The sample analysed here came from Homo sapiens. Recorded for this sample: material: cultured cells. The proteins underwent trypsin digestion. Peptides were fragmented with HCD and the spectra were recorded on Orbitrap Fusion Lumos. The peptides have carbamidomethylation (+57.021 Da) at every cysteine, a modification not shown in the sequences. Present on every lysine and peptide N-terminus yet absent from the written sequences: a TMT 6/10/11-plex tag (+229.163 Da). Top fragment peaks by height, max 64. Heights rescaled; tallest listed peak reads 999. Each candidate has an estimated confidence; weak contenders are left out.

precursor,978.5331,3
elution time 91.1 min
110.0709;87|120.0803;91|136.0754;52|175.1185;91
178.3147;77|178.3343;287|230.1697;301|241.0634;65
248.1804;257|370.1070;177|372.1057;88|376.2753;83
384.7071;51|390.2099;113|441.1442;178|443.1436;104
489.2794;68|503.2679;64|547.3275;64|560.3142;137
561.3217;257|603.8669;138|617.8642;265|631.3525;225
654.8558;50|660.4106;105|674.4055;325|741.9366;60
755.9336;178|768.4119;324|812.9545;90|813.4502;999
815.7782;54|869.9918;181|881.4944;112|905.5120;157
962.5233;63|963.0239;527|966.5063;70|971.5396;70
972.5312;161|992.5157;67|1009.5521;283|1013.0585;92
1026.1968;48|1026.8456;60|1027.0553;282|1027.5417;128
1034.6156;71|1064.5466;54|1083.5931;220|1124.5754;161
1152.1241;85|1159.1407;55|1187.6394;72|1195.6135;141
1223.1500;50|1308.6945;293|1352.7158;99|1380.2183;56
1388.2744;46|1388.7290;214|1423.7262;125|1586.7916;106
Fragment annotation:
ion	m/z
b(10)^2	813.4502
b(13)^2	963.0239
b(8)^2	674.4055
y(8)	768.4119
intact tag	230.1697
y(13)	1308.6945
y(10)	1009.5521
b(14)^2	1027.0553
b(7)^2	617.8642
b(6)^2	561.3217
y(7)	631.3525
b(15)^2	1083.5931
b(11)^2	869.9918
b(9)^2	755.9336
y(11)	1124.5754
parent-18^3	972.5312
b(12)^2	905.5120
y(12)	1195.6135
y(6)	560.3142
y(14)	1423.7262
y(4)	390.2099
y(9)	881.4944
y(15)	1586.7916
y(1)	175.1185
F immonium	120.0803
H immonium	110.0709
b(16)^2	1152.1241
b(17)^2	1187.6394
y(5)	489.2794
y(10)-17	992.5157
b(3)	503.2679
y(19)^2	1159.1407
Y immonium	136.0754
y(8)^2	384.7071
y(13)^2	654.8558
b(18)^2	1223.1500
Matches:
#1 SGENFKLLYDLADQLHAAVGASR	99%
Modifications: only the fixed ones | Theoretical neutral mass: 2932.5813 Da | Error: -1.3 ppm | Explained intensity: 70% | Cleavages seen: 17 of 22 | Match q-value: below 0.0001 | Protein match: Electron transfer flavoprotein subunit alpha, mitochondrial (ETFA, P13804) | Residues whose order the peaks leave open: S1-E3, F5-K6, G20-S22